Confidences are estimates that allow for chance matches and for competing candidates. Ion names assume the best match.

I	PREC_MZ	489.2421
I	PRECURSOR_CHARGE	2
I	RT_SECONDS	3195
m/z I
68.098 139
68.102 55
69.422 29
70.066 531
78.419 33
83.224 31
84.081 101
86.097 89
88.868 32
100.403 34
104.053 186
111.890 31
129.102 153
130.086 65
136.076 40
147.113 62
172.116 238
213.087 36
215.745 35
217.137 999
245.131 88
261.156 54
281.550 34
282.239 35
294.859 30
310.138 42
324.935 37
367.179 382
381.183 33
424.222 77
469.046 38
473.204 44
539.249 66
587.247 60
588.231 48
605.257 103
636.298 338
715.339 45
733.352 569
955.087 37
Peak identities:
147.113	y(1) +K
261.156	y(2) +N
424.222	y(3) +Y
539.249	y(4) +D
636.298	y(5) +P
733.352	y(6) +P
367.179	y(6)^2
245.131	b(2) +MI
129.102	y(1)-H2O
130.086	y(1)-NH3
310.138	y(5)-NH3^2
715.339	y(6)-H2O
217.137	a(2)
213.087	internal PD
473.204	internal PPDY
587.247	internal PPDYN
70.066	imm P
84.081	imm K-NH3
86.097	imm L/I
104.053	imm M
136.076	imm Y
Proposed sequence: MIPPDYNK
Certainty: confident
Close rivals: none in contention
Elemental formula: C44H68N10O13S | Precursor mass error: +0.9 ppm | Backbone bonds with an ion: 6 of 7 | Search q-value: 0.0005 | Precursor neutral mass: 976.470 Da | Order not shown by the fragments: M1-I2

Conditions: The study's record names Leishmania tarentolae and Trypanosoma cruzi cruzi. Cleavage enzyme: trypsin. Spectrometer: Q Exactive.